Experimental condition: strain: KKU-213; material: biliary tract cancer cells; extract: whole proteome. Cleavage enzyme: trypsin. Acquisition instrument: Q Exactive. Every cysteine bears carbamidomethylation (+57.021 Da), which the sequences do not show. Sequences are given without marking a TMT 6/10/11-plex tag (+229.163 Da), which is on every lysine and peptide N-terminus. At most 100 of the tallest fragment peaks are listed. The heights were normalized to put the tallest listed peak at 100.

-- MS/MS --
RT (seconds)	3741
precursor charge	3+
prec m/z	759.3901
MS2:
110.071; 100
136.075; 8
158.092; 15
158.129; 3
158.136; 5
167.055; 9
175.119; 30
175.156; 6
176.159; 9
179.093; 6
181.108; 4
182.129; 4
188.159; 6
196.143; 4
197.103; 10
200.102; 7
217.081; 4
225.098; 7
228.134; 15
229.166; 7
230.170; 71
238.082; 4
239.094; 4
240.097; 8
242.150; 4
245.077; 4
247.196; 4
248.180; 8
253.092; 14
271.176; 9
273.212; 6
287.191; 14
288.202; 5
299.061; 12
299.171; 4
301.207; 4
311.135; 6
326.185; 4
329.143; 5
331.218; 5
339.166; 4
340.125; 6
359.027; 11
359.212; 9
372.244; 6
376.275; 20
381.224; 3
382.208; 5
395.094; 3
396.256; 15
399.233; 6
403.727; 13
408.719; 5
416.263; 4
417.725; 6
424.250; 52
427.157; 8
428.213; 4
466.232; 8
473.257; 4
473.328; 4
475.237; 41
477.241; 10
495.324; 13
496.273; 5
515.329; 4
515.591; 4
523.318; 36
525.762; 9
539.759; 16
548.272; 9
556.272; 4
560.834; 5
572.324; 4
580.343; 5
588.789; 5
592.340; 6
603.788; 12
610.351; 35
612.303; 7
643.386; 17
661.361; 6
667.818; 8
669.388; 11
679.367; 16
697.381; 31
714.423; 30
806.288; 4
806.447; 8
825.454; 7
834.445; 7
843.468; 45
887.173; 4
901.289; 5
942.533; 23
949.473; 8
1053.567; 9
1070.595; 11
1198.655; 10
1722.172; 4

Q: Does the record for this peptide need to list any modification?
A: No, there is none to report.

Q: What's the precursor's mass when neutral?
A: Multiplying (m/z − 1.00728) by 3 gives a neutral mass of 2275.148 Da.

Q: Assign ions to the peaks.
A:
mz,ion
110.071,immonium H
158.092,y1-17
175.119,y1
197.103,internal SH-28
200.102,internal AGA
217.081,internal DE-28
225.098,internal SH
228.134,internal QV
230.170,cleaved tag
242.150,internal QL
245.077,internal DE
253.092,internal HD
271.176,y2-17
287.191,b1
288.202,y2
299.171,internal AVQ
329.143,internal EAGA
340.125,internal SHD
396.256,a2
399.233,y3-17
408.719,b6-18(2+)
416.263,y3
417.725,b6(2+)
424.250,b2
427.157,internal SSHD
428.213,internal QVEA
466.232,b7-18(2+)
475.237,b7(2+)
495.324,a3
515.329,y4
523.318,b3
539.759,b8(2+)
592.340,b4-18
603.788,b9(2+)
610.351,b4
643.386,y6
667.818,b10(2+)
669.388,a5
679.367,b5-18
697.381,b5
714.423,y7
806.447,a6
825.454,y8-18
834.445,b6
843.468,y8
942.533,y9
949.473,b7
1053.567,y10-17
1070.595,y10
1198.655,y11

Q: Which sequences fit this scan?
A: GHVSSHDEQQVEAGAVQLR (confident, 99%)

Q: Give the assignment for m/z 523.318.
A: The peak at m/z 523.318 is assigned to b3, which represents the first 3 residues (GHV), charge 1+.

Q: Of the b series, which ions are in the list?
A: b1, b2, b3, b4, b5, b6, b7, b8, b9 and b10.

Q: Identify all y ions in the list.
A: y1, y2, y3, y4, y6, y7, y8, y9, y10 and y11.